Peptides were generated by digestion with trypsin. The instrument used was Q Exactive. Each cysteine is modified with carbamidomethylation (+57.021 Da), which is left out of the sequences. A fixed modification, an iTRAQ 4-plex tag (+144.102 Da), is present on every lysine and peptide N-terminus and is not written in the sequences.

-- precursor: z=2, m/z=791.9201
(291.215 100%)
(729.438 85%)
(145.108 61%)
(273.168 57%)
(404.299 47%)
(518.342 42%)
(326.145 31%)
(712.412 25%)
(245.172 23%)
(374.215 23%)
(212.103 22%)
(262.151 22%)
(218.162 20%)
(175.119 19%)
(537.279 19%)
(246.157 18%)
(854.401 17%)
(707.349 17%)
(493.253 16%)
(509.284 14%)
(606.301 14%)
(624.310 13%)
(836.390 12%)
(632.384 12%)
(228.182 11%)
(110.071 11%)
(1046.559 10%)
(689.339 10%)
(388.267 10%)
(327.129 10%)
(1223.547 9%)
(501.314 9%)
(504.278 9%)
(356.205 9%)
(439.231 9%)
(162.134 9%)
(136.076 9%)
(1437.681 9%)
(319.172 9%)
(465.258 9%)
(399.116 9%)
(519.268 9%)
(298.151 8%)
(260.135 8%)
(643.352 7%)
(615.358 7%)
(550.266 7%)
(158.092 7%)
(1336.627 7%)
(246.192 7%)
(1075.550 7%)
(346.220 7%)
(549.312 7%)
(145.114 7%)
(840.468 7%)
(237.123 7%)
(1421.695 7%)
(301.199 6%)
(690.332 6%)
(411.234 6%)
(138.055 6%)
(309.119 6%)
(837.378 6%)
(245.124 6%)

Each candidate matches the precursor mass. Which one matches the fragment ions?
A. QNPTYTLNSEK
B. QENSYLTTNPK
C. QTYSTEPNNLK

C
Count the b and y ions that match: 2 for A, 3 for B and 11 for C.

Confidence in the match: 99%
Marked peaks:
  291.22 y1
  404.30 y2
  518.34 y3
  632.38 y4
  729.44 y5
  1046.56 y8
  273.17 b1
  374.22 b2
  537.28 b3
  624.31 b4
  854.40 b6
  501.31 y3-NH3
  615.36 y4-NH3
  712.41 y5-NH3
  840.47 y6-H2O
  356.21 b2-H2O
  519.27 b3-H2O
  606.30 b4-H2O
  707.35 b5-H2O
  836.39 b6-H2O
  837.38 b6-NH3
  245.17 a1
  346.22 a2
  509.28 a3
  212.10 PN internal
  326.15 PNN internal
  439.23 PNNL internal
  136.08 immonium Y
  145.11 cleaved tag